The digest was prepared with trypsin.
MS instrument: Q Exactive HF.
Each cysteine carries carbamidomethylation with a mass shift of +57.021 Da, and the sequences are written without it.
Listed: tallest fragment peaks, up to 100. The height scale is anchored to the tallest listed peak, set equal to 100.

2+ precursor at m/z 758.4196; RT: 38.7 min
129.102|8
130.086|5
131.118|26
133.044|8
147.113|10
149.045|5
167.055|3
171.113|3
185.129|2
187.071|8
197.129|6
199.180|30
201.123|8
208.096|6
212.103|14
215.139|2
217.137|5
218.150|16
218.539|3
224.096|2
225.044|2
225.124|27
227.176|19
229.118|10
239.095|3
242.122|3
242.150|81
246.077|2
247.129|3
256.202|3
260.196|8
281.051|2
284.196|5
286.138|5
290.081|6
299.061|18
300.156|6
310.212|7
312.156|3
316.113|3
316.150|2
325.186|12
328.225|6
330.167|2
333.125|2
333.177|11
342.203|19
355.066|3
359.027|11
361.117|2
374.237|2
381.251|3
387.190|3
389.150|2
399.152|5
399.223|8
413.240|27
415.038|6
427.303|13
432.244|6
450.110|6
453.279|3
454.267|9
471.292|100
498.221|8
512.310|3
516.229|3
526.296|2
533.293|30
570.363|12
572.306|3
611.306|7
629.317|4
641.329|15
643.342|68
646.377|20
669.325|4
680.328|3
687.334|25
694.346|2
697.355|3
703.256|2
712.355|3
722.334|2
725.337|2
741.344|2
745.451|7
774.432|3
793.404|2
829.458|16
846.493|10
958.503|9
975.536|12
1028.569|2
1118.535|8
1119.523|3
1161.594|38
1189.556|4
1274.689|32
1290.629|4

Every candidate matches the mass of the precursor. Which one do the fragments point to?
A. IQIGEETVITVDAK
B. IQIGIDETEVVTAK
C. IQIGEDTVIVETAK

Best fit: A
Matched b and y ions per candidate: 12 for A, 6 for B and 6 for C.

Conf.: 0.99
What each peak is: 129.102 -> y1-H2O; 130.086 -> y1-NH3; 147.113 -> y1; 201.123 -> y2-NH3; 218.150 -> y2; 225.124 -> b2-NH3; 242.150 -> b2; 286.138 -> int. VDA; 300.156 -> int. IGE; 312.156 -> int. ETV-H2O; 316.113 -> int. GEE; 316.150 -> y3-NH3; 330.167 -> int. ETV; 333.177 -> y3; 387.190 -> int. TVDA; 432.244 -> y4; 533.293 -> y5; 646.377 -> y6; 745.451 -> y7; 846.493 -> y8; 958.503 -> y9-NH3; 975.536 -> y9; 1161.594 -> y11; 1274.689 -> y12